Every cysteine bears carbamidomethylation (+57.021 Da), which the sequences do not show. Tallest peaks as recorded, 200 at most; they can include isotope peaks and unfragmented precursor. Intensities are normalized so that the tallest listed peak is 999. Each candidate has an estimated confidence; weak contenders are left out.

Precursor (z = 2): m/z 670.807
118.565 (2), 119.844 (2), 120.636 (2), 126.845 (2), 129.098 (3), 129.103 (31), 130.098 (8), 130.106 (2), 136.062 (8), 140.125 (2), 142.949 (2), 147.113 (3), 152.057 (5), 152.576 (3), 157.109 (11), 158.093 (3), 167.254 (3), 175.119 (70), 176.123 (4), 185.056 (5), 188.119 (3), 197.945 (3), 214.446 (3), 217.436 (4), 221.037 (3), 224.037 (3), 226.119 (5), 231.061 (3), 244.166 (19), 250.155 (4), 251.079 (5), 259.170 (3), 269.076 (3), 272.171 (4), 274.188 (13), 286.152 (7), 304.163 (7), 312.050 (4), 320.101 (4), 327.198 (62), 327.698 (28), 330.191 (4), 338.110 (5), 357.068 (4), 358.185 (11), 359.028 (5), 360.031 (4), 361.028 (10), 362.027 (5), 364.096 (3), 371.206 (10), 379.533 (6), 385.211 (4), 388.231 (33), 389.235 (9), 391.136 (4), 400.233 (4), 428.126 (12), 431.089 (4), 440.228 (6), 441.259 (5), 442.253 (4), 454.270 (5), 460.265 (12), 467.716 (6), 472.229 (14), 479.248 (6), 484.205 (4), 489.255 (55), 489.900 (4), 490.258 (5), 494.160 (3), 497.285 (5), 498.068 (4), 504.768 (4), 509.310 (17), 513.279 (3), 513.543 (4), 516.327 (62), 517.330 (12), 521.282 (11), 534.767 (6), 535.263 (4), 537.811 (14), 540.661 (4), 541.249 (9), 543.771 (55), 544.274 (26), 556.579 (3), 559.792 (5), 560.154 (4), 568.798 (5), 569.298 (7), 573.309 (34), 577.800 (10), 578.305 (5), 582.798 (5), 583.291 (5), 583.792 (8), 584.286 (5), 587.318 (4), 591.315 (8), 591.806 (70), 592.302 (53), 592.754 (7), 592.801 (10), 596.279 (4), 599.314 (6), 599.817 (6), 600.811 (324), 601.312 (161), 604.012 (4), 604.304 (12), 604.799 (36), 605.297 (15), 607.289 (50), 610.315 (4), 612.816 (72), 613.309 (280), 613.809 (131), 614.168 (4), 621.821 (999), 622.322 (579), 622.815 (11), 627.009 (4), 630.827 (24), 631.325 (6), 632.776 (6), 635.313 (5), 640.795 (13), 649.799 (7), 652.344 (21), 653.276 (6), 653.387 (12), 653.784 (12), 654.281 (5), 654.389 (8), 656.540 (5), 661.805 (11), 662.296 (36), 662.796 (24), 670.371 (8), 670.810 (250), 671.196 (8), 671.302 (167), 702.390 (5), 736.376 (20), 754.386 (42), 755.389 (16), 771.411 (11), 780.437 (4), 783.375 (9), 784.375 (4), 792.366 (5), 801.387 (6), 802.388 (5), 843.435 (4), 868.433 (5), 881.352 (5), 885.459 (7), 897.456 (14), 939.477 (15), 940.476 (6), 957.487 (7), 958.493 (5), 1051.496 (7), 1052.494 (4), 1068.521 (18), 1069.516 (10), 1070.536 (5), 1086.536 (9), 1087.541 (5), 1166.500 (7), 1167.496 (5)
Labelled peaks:
175.119 y1
304.163 y2
460.265 y3
702.390 y5
358.185 b3
472.229 b4
881.352 b7
1166.500 b9
157.109 y1-H2O
158.093 y1-NH3
286.152 y2-H2O
442.253 y3-H2O
771.411 y6-H3PO4
885.459 y7-H3PO4
521.282 y8-H3PO4^2+
185.056 b2-NH3
541.249 b5-H3PO4
783.375 b7-H3PO4
939.477 b8-H3PO4
1068.521 b9-H3PO4
534.767 b9-H3PO4^2+
330.191 a3
621.821 p-H3PO4^2+
661.805 p-H2O^2+
662.296 p-NH3^2+
670.810 p^2+
176.123 y1 13C
535.263 b9-H3PO4^2+ 13C
622.322 p-H3PO4^2+ 13C
622.815 p-H3PO4^2+ 13C2
662.796 p-NH3^2+ 13C
671.302 p^2+ 13C
784.375 b7-H3PO4 13C
940.476 b8-H3PO4 13C
1069.516 b9-H3PO4 13C
1070.536 b9-H3PO4 13C2
1167.496 b9 13C
Candidates, best first:
- SNRNS(+79.97)IERER, 99%
PTMs: phosphorylation on S5 | Formula: C48H86N21O22P | Calculated mass: 1339.5994 Da | Intensity explained: 50% | Bond coverage: 6 of 9 | Order taken from the database: S1-R3, I6-E7

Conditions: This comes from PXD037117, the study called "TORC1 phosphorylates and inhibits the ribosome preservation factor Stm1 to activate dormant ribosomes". The study's record names Saccharomyces cerevisiae and Homo sapiens. Recorded for this sample: extract: phosphopeptides (Fe(III)-IMAC enrichment). The peptides were measured on Orbitrap Fusion Lumos.